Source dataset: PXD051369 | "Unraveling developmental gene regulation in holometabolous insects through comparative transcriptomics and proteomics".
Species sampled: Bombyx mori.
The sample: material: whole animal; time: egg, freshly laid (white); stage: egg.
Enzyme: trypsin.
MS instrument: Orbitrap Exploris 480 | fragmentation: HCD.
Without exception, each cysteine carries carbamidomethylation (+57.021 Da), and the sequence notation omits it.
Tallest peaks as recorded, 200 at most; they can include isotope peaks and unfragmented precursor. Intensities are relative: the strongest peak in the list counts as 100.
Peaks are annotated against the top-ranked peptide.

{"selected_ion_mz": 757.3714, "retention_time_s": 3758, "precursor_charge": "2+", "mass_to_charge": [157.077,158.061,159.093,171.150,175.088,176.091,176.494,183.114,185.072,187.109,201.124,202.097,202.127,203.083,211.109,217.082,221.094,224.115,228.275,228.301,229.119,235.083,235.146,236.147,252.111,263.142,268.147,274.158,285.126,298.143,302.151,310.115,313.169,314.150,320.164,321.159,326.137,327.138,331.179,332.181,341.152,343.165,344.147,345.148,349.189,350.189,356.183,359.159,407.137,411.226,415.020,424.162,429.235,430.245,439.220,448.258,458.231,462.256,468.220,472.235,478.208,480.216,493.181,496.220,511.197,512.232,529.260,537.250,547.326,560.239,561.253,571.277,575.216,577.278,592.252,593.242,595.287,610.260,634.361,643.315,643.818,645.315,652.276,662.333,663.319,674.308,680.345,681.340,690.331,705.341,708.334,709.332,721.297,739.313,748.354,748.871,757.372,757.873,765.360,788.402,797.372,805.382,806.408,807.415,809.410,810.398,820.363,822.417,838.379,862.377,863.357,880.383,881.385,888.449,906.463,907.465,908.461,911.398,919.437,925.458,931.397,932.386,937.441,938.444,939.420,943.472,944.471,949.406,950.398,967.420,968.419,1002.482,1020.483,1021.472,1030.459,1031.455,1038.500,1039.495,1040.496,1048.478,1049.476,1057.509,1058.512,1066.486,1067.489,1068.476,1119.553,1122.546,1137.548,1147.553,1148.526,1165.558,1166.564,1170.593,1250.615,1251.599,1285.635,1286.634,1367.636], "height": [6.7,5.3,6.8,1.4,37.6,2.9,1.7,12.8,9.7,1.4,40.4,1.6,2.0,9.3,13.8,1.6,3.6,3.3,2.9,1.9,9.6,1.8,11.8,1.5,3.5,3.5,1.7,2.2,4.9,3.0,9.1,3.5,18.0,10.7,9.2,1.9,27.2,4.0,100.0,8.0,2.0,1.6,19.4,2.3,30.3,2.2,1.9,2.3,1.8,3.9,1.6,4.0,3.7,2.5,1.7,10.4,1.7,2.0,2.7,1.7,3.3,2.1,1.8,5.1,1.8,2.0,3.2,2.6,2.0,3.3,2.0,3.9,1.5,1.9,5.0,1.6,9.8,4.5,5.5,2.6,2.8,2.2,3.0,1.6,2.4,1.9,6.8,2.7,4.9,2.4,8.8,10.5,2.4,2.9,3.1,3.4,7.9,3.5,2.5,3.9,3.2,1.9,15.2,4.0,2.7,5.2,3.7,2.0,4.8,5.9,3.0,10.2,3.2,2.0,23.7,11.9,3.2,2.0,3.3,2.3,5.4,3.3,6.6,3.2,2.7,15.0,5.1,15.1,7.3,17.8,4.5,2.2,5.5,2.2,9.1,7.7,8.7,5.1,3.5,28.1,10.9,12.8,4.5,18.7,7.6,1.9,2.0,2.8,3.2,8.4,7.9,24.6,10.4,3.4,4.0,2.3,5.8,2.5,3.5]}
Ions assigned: 349.189 [y2], 448.258 [y3], 547.326 [y4], 634.361 [y5], 806.408 [y7], 943.472 [y8], 472.235 [y8++], 1057.509 [y9], 529.260 [y9++], 1170.593 [y10], 1285.635 [y11], 643.315 [y11++], 229.119 [b2], 344.147 [b3], 571.277 [b5], 708.334 [b6], 765.360 [b7], 880.383 [b8], 967.420 [b9], 1066.486 [b10], 1165.558 [b11], 1367.636 [b12], 331.179 [y2-H2O], 430.245 [y3-H2O], 788.402 [y7-H2O], 925.458 [y8-H2O], 211.109 [b2-H2O], 326.137 [b3-H2O], 439.220 [b4-H2O], 690.331 [b6-H2O], 862.377 [b8-H2O], 863.357 [b8-NH3], 949.406 [b9-H2O], 1048.478 [b10-H2O], 1147.553 [b11-H2O], 1148.526 [b11-NH3], 201.124 [a2], 680.345 [a6], 939.420 [a9], 757.372 [prec++], 187.109 [SV internal], 224.115 [NH-CO internal], 252.111 [NH internal], 274.158 [VW[Oxidation]-CO internal], 302.151 [VW[Oxidation] internal], 310.115 [HGD internal], 343.165 [DIN internal], 359.159 [GDSV internal], 424.162 [NHGD internal], 159.093 [imm W], 202.127 [a2 13C], 327.138 [b3-H2O 13C], 332.181 [y2-H2O 13C], 345.148 [b3 13C], 350.189 [y2 13C], 643.818 [y11++ 13C], 757.873 [prec++ 13C], 807.415 [y7 13C], 881.385 [b8 13C], 944.471 [y8 13C], 968.419 [b9 13C], 1049.476 [b10-H2O 13C], 1058.512 [y9 13C], 1067.489 [b10 13C], 1166.564 [b11 13C], 1286.634 [y11 13C]
First choice: EVDINHGDSVVW[Oxidation]K (favoured)